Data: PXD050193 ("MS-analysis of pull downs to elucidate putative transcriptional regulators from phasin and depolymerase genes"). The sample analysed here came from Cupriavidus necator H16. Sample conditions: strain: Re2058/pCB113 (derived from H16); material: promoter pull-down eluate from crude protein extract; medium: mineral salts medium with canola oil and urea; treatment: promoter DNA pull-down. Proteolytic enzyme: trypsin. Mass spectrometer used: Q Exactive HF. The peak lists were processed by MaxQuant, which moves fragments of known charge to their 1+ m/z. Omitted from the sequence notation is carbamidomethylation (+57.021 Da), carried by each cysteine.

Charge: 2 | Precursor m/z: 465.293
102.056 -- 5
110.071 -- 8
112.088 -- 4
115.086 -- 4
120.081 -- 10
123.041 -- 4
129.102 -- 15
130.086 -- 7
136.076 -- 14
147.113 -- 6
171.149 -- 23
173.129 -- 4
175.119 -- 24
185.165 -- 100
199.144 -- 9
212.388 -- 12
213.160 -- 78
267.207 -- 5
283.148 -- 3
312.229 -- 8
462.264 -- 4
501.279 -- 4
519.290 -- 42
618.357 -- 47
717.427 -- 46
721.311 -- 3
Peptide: VLVVGSSLR (prob. 99%)
Mods: none | Monoisotopic mass: 928.5706 Da | Cleavages seen: 5 of 8 | Organism: Cupriavidus necator
Peak annotations: 112.088 Imm-R-17 | 171.149 int(VV-28) | 175.119 y(1) | 185.165 a(2) | 199.144 int(VV) | 213.160 b(2) | 312.229 b(3) | 462.264 y(4) | 501.279 y(5)-18 | 519.290 y(5) | 618.357 y(6) | 717.427 y(7)